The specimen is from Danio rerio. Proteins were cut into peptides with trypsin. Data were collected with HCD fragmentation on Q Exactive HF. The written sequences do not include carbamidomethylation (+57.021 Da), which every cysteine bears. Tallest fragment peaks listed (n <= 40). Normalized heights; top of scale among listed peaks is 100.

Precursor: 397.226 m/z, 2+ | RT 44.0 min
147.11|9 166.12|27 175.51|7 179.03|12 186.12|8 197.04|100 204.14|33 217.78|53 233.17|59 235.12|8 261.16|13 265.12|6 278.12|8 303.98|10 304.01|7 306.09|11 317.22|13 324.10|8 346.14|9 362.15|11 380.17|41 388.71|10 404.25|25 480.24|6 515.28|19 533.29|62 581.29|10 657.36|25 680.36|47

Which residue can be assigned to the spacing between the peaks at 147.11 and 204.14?
Here the gap is 57.03, a match for glycine (G) with its residue mass of 57.02.

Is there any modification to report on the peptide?
None.

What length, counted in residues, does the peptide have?
7 residues in total.

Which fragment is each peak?
147.11 -> y1 +K, 204.14 -> y2 +G, 317.22 -> y3 +I, 404.25 -> y4 +S, 533.29 -> y5 +E, 680.36 -> y6 +F, 261.16 -> b2 +LF, 186.12 -> y2-H2O, 515.28 -> y5-H2O, 233.17 -> a2, 388.71 -> precursor-NH3²⁺

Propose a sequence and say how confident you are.
1. LFESIGK | very high

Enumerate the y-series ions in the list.
y1, y2, y3, y4, y5 and y6.

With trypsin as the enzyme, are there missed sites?
Missed cleavages: none.